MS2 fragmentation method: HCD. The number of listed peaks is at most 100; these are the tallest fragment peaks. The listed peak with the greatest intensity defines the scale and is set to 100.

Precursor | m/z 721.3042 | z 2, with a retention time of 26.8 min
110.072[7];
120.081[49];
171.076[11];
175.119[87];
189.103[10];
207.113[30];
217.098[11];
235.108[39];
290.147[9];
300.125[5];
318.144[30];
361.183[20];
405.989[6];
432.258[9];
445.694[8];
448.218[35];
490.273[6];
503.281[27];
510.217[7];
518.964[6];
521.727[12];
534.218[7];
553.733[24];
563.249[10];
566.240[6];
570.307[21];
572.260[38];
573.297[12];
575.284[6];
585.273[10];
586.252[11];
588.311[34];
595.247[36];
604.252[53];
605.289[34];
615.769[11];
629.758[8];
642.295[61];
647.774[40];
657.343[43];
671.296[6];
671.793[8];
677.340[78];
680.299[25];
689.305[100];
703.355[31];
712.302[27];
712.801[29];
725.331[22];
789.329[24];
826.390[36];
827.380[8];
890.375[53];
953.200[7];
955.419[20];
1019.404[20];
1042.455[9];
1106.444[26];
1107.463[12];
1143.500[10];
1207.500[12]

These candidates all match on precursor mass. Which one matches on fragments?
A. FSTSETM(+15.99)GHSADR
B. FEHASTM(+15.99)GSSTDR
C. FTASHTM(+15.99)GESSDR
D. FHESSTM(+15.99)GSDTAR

Best fit: A

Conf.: almost certain
Marked peaks:
ion	m/z
Imm-H	110.072
Imm-F	120.081
y1+	175.119
a2+	207.113
b2-H2O+	217.098
b2+	235.108
y2+	290.147
b3-H2O+	318.144
y3+	361.183
y8++	445.694
y4+	448.218
y9++	510.217
y10-CH4SO++	521.727
b5-H2O+	534.218
y10++	553.733
y5+	585.273
y11-H2O++	595.247
y11++	604.252
y12-CH4SO++	615.769
y6+	642.295
y12++	647.774
parent-CH4SO++	689.305
parent-H2O++	712.302
parent-NH3++	712.801
y7-CH4SO+	725.331
y7+	789.329
y8+	890.375
y9-CH4SO+	955.419
y9+	1019.404
y10-CH4SO+	1042.455
y10+	1106.444
y11-CH4SO+	1143.500
y11+	1207.500